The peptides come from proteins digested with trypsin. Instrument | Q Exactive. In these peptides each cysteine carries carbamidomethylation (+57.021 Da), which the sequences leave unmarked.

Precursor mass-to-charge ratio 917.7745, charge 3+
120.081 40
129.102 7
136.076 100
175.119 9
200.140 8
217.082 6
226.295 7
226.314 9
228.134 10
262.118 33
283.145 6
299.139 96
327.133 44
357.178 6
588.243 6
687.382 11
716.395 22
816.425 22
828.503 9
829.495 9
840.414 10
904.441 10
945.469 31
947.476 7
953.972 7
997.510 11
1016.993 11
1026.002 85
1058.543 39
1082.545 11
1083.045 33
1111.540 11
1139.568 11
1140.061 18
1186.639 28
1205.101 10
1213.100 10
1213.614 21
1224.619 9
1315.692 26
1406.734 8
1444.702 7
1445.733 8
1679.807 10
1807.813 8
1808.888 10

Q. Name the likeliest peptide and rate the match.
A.
* YYFNIGSVESFEEKLEEAQEALR: 99%

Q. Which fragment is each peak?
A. immonium F = 120.08, immonium Y = 136.08, y1 = 175.12, NI-CO internal = 200.14, ES internal = 217.08, NI internal = 228.13, FN internal = 262.12, a2 = 299.14, b2 = 327.13, b4 = 588.24, y6 = 687.38, y7 = 816.43, y15^2 = 904.44, y8 = 945.47, y16^2 = 953.97, y18-H2O^2 = 1016.99, y18^2 = 1026.00, y9 = 1058.54, y19^2 = 1082.55, y20^2 = 1139.57, y20^2 iso1 = 1140.06, y10 = 1186.64, y21^2 = 1213.10, y11 = 1315.69, y12 = 1444.70